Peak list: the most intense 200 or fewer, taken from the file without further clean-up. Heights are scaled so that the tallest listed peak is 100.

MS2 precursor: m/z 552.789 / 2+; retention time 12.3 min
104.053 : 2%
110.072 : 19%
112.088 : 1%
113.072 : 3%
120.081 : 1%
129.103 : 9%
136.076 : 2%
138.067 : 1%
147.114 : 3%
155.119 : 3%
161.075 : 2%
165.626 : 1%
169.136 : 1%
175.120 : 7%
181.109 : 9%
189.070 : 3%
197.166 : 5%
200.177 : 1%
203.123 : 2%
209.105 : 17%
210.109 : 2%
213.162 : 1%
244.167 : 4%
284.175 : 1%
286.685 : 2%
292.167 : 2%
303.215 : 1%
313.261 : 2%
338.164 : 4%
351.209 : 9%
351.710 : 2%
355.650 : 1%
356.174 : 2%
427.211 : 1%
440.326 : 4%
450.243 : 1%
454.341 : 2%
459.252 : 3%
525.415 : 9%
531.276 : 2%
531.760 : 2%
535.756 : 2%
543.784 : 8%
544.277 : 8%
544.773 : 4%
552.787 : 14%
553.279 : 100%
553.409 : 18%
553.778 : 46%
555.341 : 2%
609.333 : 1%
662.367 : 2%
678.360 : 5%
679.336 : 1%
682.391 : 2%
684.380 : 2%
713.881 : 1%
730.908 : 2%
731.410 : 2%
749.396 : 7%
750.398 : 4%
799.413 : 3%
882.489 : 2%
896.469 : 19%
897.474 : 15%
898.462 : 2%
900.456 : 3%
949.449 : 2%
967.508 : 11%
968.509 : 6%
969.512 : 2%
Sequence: HAFAGSPVYR
How sure: 0.99
PTMs: none
Elemental formula: C51H73N15O13
Source protein: Phenylacetate-coenzyme A ligase (C3Y92_17860, A0A4P6HP09)
Residues the ladder does not order: G5-Y9
Fragment matches:
- y8, 896.47
- imm H, 110.07
- b2, 209.11
- y8 iso1, 897.47
- prec^2, 552.79
- y9, 967.51
- a2, 181.11
- prec-17^2, 544.28
- prec-18^2, 543.78
- y7, 749.40
- y1, 175.12
- y9 iso1, 968.51
- y6, 678.36
- prec-17^2 iso1, 544.77
- b3-18, 338.16
- y7 iso1, 750.40
- b2 iso1, 210.11
- b3, 356.17
- imm Y, 136.08
- y9 iso2, 969.51
- imm R-17, 112.09
- imm F, 120.08
- b4, 427.21

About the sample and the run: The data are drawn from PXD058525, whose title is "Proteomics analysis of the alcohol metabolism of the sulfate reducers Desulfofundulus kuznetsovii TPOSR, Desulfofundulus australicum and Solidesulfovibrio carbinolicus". Conditions of this sample: material: cells; genotype: wild type; treatment: electron donor: ethanol; dose: 20 mM; medium: sulfate basal medium with cobalt and vitamin B12; time: mid-exponential phase. Peptides were generated by digestion with trypsin. Mass spectrometer: Orbitrap Exploris 480. Fragmentation method: HCD.